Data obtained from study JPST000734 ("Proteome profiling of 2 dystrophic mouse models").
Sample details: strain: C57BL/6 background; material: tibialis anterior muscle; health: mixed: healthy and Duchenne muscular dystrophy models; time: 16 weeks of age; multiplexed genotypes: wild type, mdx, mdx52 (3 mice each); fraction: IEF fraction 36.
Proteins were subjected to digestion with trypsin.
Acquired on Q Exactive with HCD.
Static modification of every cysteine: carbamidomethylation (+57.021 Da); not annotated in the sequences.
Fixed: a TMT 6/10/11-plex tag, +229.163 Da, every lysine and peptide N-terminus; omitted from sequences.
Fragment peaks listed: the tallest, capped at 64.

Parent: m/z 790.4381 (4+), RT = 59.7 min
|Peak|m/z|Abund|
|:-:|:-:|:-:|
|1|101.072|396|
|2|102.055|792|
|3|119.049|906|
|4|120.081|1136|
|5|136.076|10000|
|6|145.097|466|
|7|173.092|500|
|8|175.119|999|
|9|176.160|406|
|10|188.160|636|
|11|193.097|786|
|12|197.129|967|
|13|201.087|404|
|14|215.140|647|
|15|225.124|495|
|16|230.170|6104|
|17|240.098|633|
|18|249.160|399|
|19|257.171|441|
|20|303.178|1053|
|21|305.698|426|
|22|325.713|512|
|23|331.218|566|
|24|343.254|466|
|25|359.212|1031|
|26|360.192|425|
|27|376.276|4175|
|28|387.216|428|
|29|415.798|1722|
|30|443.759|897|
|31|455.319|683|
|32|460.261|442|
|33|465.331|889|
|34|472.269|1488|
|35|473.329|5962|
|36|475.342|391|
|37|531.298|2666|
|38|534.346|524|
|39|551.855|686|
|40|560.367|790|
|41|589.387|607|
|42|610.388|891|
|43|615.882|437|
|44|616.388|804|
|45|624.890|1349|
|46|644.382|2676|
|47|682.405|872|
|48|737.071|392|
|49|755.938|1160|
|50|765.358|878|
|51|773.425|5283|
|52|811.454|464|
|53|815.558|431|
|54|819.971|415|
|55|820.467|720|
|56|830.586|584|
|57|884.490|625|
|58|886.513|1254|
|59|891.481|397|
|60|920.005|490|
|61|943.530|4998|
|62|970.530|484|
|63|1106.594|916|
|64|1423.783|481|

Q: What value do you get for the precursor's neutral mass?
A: The m/z less the proton mass (1.00728), all multiplied by 4, is 3157.723 Da.

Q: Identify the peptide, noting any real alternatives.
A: ETAIELGYLTAEQFDEW[Trp->Kynurenin]VKPK
P(correct): 90%

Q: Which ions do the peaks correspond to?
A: 101.07 Imm-Q; 102.06 Imm-E; 120.08 Imm-F; 136.08 Imm-Y; 145.10 int. TA-CO; 173.09 int. TA; 197.13 int. LT-H2O; 201.09 int. AE; 215.14 int. LT; 230.17 whole tag; 331.22 a1; 359.21 b1; 376.28 y1; 415.80 y3++; 455.32 y2-H2O; 460.26 b2; 465.33 y4++; 473.33 y2; 531.30 b3; 551.86 y5-NH3++; 560.37 y5++; 615.88 y6-H2O++; 616.39 a4; 624.89 y6++; 644.38 b4; 682.41 y7++; 755.94 y8++; 773.43 b5; 811.45 y9-NH3++; 819.97 y9++; 820.47 y9++ isotope; 830.59 y3; 884.49 y10++; 886.51 b6; 920.01 y11++; 943.53 b7; 970.53 y12++; 1106.59 b8

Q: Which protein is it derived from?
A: Fumarate hydratase, mitochondrial (Fh, P97807), residues 481 to 501; it is shared, with other genes numbering 1.

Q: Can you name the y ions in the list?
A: y1, y2, y3, y4, y5, y6, y7, y8, y9, y10, y11 and y12.

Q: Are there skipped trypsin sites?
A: There are none.